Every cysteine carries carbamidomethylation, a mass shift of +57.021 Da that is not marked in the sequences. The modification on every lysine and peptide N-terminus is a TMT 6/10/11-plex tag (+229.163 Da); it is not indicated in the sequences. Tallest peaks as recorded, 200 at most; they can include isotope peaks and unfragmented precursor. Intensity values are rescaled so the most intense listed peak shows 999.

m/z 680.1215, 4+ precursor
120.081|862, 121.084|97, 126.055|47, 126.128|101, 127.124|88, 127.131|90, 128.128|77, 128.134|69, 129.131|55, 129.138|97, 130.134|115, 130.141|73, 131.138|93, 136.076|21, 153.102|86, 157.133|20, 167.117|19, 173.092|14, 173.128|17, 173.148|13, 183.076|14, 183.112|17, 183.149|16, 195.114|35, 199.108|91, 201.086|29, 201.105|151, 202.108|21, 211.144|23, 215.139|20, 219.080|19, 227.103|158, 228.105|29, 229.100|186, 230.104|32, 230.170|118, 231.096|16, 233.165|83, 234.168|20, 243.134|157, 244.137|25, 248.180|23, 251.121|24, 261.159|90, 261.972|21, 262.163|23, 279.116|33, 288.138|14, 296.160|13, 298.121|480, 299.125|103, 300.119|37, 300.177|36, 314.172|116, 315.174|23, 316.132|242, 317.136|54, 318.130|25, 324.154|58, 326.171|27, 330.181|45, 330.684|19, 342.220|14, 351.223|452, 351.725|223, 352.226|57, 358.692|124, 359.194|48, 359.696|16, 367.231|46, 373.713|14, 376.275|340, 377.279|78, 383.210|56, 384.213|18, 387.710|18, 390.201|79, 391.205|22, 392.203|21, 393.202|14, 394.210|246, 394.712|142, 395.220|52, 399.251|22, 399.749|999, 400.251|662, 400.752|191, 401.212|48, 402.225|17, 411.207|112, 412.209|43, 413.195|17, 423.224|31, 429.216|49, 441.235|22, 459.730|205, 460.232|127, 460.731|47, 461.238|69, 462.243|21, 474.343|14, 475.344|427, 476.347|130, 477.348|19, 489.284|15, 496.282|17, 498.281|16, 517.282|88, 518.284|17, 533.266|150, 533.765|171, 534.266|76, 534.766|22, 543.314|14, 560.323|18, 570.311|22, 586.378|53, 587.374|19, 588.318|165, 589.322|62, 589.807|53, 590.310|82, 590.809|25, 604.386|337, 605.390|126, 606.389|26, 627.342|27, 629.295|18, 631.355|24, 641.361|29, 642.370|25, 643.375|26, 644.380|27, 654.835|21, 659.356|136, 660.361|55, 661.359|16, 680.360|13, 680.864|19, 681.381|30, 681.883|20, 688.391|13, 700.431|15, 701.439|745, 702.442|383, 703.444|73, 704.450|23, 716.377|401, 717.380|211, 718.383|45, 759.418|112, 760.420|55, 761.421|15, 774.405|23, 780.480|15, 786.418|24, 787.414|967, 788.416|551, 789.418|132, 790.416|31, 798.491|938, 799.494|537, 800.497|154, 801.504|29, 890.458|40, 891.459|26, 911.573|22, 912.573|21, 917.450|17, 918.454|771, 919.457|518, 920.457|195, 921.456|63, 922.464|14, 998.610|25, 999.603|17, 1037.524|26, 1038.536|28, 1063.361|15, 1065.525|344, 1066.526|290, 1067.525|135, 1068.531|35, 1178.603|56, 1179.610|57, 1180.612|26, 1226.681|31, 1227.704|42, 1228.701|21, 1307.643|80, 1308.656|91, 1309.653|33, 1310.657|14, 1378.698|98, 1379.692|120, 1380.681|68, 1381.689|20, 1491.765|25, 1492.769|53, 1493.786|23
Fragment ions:
| m/z | ion |
|---|---|
| 120.081 | immonium F |
| 121.084 | immonium F 13C |
| 126.128 | reporter |
| 127.124 | reporter |
| 127.131 | reporter |
| 128.128 | reporter |
| 128.134 | reporter |
| 129.131 | reporter |
| 129.138 | reporter |
| 130.134 | reporter |
| 130.141 | reporter |
| 131.138 | reporter |
| 167.117 | int PP-CO |
| 173.092 | int EA-CO |
| 183.076 | int EA-H2O |
| 183.149 | int IP-CO |
| 195.114 | int PP |
| 199.108 | int PE-CO |
| 201.086 | int EA |
| 201.105 | int PM-CO |
| 202.108 | int PM-CO 13C |
| 211.144 | int IP |
| 215.139 | int LE-CO |
| 219.080 | int MS |
| 227.103 | int PE |
| 228.105 | int PE 13C |
| 229.100 | int PM |
| 230.104 | int PM 13C |
| 230.170 | whole tag |
| 231.096 | int TE |
| 233.165 | int FL-CO |
| 234.168 | int FL-CO 13C |
| 243.134 | int LE |
| 244.137 | int LE 13C |
| 251.121 | int MF-CO |
| 261.159 | int FL |
| 262.163 | int FL 13C |
| 279.116 | int MF |
| 296.160 | int LEA-H2O |
| 298.121 | int PMS-H2O |
| 299.125 | int PMS-H2O 13C |
| 314.172 | int LEA |
| 315.174 | int LEA 13C |
| 316.132 | int PMS |
| 317.136 | int PMS 13C |
| 324.154 | int PPE |
| 326.171 | int PEV |
| 342.220 | y4-H2O++ |
| 351.223 | y4++ |
| 351.725 | y4++ 13C |
| 352.226 | y4++ 13C2 |
| 376.275 | y1 |
| 377.279 | y1 13C |
| 390.201 | int FLE |
| 391.205 | int FLE 13C |
| 399.749 | y5++ |
| 400.251 | y5++ 13C |
| 400.752 | y5++ 13C2 |
| 423.224 | int PPEV |
| 429.216 | int IPMS |
| 461.238 | int FLEA |
| 462.243 | int FLEA 13C |
| 475.344 | y2 |
| 476.347 | y2 13C |
| 477.348 | y2 13C2 |
| 489.284 | a3 |
| 517.282 | b3 |
| 518.284 | b3 13C |
| 560.323 | a4 |
| 570.311 | b4-H2O |
| 586.378 | y3-H2O |
| 588.318 | b4 |
| 589.322 | b4 13C |
| 604.386 | y3 |
| 605.390 | y3 13C |
| 606.389 | y3 13C2 |
| 659.356 | b5 |
| 660.361 | b5 13C |
| 661.359 | b5 13C2 |
| 701.439 | y4 |
| 702.442 | y4 13C |
| 703.444 | y4 13C2 |
| 704.450 | y4 13C3 |
| 716.377 | b6 |
| 717.380 | b6 13C |
| 718.383 | b6 13C2 |
| 759.418 | a7 |
| 760.420 | a7 13C |
| 761.421 | a7 13C2 |
| 780.480 | y5-H2O |
| 787.414 | b7 |
| 788.416 | b7 13C |
| 789.418 | b7 13C2 |
| 790.416 | b7 13C3 |
| 798.491 | y5 |
| 799.494 | y5 13C |
| 800.497 | y5 13C2 |
| 801.504 | y5 13C3 |
| 890.458 | a8 |
| 891.459 | a8 13C |
| 911.573 | y6 |
| 912.573 | y6 13C |
| 918.454 | b8 |
| 919.457 | b8 13C |
| 920.457 | b8 13C2 |
| 921.456 | b8 13C3 |
| 998.610 | y7 |
| 1037.524 | a9 |
| 1038.536 | a9 13C |
| 1065.525 | b9 |
| 1066.526 | b9 13C |
| 1067.525 | b9 13C2 |
| 1068.531 | b9 13C3 |
| 1178.603 | b10 |
| 1179.610 | b10 13C |
| 1180.612 | b10 13C2 |
| 1307.643 | b11 |
| 1308.656 | b11 13C |
| 1309.653 | b11 13C2 |
| 1310.657 | b11 13C3 |
| 1378.698 | b12 |
| 1379.692 | b12 13C |
| 1491.765 | b13 |
Candidate: GTEAAGAMFLEAIPMSIPPEVK, probability 0.99
Modifications: only the fixed ones | Formula: C117[13C]8H203N25[15N]2O35S2 | Calculated monoisotopic mass: 2716.4585 Da | Mass error: -0.6 ppm | Matched intensity: 85% | Backbone bonds with an ion: 18 of 21 | Species: Homo sapiens | Neutral mass: 2716.457 Da | Order not shown by the fragments: G1-E3, P14-M15

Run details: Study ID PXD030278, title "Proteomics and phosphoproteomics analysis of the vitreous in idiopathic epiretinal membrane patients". Sample origin: Homo sapiens. Conditions of this sample: material: vitreous humor. Proteolytic enzyme: trypsin. Recorded with HCD fragmentation (instrument: Orbitrap Exploris 480).